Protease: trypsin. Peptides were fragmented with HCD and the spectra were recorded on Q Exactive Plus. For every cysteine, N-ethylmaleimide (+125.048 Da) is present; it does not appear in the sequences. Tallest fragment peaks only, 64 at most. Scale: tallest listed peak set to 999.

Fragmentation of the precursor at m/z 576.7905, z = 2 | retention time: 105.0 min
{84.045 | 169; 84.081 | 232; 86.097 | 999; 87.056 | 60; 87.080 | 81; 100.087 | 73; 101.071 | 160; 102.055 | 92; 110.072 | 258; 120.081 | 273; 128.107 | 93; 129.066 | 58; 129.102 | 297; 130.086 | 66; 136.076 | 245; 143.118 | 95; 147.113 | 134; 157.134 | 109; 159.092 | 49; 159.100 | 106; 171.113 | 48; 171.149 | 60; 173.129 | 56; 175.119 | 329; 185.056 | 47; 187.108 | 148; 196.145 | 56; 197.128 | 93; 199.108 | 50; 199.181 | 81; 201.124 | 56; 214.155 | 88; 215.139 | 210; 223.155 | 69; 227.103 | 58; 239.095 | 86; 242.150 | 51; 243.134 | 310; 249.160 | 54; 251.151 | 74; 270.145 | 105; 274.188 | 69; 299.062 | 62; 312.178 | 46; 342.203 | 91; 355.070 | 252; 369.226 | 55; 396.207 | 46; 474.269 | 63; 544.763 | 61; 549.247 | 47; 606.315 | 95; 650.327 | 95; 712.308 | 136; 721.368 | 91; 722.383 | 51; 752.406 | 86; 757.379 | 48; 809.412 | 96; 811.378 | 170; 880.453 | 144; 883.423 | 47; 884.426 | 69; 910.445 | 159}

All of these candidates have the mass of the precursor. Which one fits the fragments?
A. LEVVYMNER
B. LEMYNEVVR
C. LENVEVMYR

Option: A; peptide: LEVVYMNER. Compare the matched b and y ions: 7 for A, 4 for B and 3 for C.

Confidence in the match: 0.99
Peak identities: 84.045 immonium E-H2O, 86.097 immonium L/I, 87.056 immonium N, 102.055 immonium E, 136.076 immonium Y, 175.119 y1, 215.139 a2, 243.134 b2, 342.203 b3, 549.247 y4, 712.308 y5, 811.378 y6, 910.445 y7